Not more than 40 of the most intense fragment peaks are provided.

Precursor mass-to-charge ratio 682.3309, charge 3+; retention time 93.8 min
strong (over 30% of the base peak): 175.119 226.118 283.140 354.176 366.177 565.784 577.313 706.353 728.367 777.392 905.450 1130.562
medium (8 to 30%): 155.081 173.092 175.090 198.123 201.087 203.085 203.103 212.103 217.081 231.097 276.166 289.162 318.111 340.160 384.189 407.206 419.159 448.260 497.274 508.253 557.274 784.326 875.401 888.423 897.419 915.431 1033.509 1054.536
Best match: MADTPGQTLPQQAEGLMTR (very high, 99%)
Mods: none; Share of listed intensity explained: 88%; Measured neutral mass: 2043.971 Da
Peaks accounted for: y10 1130.562, y7 777.392, int(PQ) 226.118, y13-NH3²⁺ 728.367, y5 577.313, y8 905.450, y6 706.353, int(PGQ) 283.140, y10²⁺ 565.784, int(PQQ) 354.176, y1 175.119, y5²⁺ 289.162, a2 175.090, y3 407.206, int(TPGQ) 384.189, b4 419.159, y10-NH3²⁺ 557.274, y8-NH3 888.423, int(AE-CO) 173.092, b2 203.085, b3 318.111, b8-H2O 784.326, b9 915.431, int(DT) 217.081, int(AE) 201.087, int(PQ-CO) 198.123, y9 1033.509, int(PG) 155.081, int(PGQTL) 497.274, y2 276.166, y9-H2O²⁺ 508.253, b9-H2O 897.419

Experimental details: The study's record names Alteromonas macleodii and Ruegeria pomeroyi DSS-3. Conditions of this sample: strain: DSS-3; material: cells; medium: acetate. The peptides result from digestion with trypsin. The mass spectrometer used for acquisition was Orbitrap Fusion.